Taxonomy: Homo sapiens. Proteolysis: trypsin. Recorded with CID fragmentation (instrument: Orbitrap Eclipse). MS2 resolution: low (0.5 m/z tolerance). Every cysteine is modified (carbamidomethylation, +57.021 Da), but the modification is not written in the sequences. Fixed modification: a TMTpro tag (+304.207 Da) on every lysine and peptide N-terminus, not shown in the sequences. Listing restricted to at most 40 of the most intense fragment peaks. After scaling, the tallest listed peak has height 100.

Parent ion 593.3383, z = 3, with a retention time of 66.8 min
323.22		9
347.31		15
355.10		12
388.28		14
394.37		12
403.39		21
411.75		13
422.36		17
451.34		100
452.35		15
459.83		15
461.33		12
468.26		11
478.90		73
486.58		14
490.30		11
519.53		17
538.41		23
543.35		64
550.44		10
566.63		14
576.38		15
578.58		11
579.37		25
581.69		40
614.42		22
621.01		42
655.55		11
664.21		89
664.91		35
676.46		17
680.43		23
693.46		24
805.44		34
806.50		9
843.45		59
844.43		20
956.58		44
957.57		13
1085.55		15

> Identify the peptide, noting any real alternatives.
DIFYIENQK
Confidence: very high

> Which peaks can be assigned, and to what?
347.31	y3^2
411.75	y4^2
422.36	b4^2
451.34	y1
452.35	y1+i
468.26	y5^2
478.90	b5^2
543.35	b6^2
579.37	y2
614.42	y7-18^2
655.55	b8-18^2
664.21	b8^2
680.43	b3
693.46	y3
843.45	b4
844.43	b4+i
956.58	b5
957.57	b5+i
1085.55	b6

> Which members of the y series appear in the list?
y1, y2, y3, y4 and y5.